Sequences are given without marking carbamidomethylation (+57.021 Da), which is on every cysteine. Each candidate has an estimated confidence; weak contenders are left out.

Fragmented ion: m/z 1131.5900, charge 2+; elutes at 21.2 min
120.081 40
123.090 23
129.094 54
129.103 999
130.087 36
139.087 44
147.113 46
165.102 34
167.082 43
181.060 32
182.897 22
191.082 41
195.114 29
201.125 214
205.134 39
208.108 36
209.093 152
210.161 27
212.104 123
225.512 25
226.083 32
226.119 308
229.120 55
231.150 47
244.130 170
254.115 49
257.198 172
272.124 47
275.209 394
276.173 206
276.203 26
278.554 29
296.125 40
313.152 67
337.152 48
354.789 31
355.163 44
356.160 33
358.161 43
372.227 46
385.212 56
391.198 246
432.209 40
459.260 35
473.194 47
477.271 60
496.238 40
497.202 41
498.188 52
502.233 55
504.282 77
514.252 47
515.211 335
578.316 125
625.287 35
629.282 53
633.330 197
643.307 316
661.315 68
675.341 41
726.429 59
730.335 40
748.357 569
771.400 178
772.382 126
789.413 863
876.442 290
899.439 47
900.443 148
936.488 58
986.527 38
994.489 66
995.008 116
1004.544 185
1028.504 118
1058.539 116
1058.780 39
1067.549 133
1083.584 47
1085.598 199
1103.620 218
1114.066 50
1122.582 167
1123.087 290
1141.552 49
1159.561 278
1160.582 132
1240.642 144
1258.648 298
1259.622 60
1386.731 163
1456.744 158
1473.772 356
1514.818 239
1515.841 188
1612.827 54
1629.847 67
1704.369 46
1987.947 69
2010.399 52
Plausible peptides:
  FKDLEDKKVNQQPNTSDKK, probability 98%
Chemical formula: C97H160N28O34
Share of listed intensity explained: 80%
Bonds covered: 13 of 18
Protein's organism: Homo sapiens
Neutral mass: 2261.165 Da
Peak assignments:
mz,ion
120.08,immonium F
129.10,y(1)-H2O
130.09,y(1)-NH3
147.11,y(1)
201.13,DL-CO internal
212.10,PN internal
226.12,QP internal
229.12,DL internal
244.13,KD internal
257.20,y(2)-H2O
275.21,y(2)
276.17,b(2)
313.15,PNT internal
358.16,DLE internal
372.23,y(3)-H2O
391.20,b(3)
432.21,TSDK internal
459.26,y(4)-H2O
477.27,y(4)
504.28,b(4)
514.25,y(9)-H2O^2
515.21,PNTSD internal
578.32,y(5)
633.33,b(5)
643.31,PNTSDK internal
675.34,y(6)-NH3
730.34,b(6)-H2O
748.36,b(6)
771.40,y(7)-H2O
772.38,y(7)-NH3
789.41,y(7)
876.44,b(7)
900.44,y(8)-NH3
936.49,y(16)^2
986.53,b(8)-H2O
994.49,b(17)^2
1004.54,b(8)
1028.50,y(9)-NH3
1058.54,b(18)^2
1085.60,b(9)-H2O
1103.62,b(9)
1122.58,precursor-H2O^2
1123.09,precursor-NH3^2
1141.55,y(10)-H2O
1159.56,y(10)
1240.64,y(11)-H2O
1258.65,y(11)
1386.73,y(12)
1456.74,b(12)-NH3
1473.77,b(12)
1514.82,y(13)
1612.83,y(14)-NH3
1629.85,y(14)
1987.95,b(17)

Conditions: Biological source: Homo sapiens. The protease used was trypsin. Frag. method: HCD.